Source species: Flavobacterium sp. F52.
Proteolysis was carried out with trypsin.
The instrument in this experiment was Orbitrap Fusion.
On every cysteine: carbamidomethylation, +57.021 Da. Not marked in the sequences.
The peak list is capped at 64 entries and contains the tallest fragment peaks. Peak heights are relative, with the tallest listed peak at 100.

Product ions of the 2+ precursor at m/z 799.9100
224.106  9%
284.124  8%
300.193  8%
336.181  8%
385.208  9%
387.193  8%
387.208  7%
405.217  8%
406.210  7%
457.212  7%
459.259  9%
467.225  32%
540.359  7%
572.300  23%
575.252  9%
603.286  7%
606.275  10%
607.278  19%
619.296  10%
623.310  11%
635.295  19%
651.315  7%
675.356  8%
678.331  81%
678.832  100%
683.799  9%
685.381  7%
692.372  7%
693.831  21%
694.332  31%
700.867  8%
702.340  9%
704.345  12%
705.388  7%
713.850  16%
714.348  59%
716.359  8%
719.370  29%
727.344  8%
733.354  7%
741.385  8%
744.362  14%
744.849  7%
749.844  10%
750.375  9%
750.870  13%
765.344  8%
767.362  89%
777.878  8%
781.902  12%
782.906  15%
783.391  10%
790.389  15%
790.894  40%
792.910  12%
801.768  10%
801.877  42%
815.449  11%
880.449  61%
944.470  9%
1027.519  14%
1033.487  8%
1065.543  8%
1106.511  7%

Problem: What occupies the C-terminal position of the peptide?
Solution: Arginine, R.

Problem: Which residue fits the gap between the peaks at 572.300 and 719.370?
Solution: The gap comes to 147.070. The residue that fits is phenylalanine (F), residue mass 147.068.

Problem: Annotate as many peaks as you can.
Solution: 467.225: y3 +YER; 623.310: y5 +GV; 767.362: y7 +SG; 880.449: y8 +L; 1027.519: y9 +F; 693.831: y13 2+; 750.375: y14 2+ +I; 300.193: b3 +VIS; 572.300: b6 +SAN; 719.370: b7 +F; 702.340: b7-NH3; 790.894: parent-H2O 2+; 694.332: y13 2+ 13C; 750.870: y14 2+ 13C

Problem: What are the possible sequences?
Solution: VISSANFLSGGVYER, 0.99

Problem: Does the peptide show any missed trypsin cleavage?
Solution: Count: 0.